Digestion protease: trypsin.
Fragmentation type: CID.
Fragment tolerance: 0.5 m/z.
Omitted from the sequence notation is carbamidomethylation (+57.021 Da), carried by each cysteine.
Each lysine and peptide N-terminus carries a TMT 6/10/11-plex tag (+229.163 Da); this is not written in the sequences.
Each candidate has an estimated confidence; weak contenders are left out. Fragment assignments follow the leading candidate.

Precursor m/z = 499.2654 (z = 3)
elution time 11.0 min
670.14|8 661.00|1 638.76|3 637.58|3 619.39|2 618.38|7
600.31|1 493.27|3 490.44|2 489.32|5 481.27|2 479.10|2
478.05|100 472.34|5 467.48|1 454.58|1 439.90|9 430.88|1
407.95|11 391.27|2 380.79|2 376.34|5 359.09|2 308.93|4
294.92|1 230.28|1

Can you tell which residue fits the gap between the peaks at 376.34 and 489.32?
The gap amounts to 112.98; the matching residue is leucine or isoleucine (L/I) at residue mass 113.08.

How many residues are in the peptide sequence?
It contains 8 residues.

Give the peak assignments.
308.93 b3(2+); 376.34 y1; 439.90 b5(2+); 472.34 y2-NH3; 489.32 y2; 493.27 precursor-H2O(3+); 618.38 y3; 619.39 y3 iso1

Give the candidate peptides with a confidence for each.
DRDM[+15.9949]DELK
Confidence in the match: high

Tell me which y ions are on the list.
y1, y2 and y3.

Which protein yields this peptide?
Sodium/potassium-transporting ATPase subunit alpha-1 (ATP1A1, P05023), residues 29 to 36.

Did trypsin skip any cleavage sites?
1, namely after R2.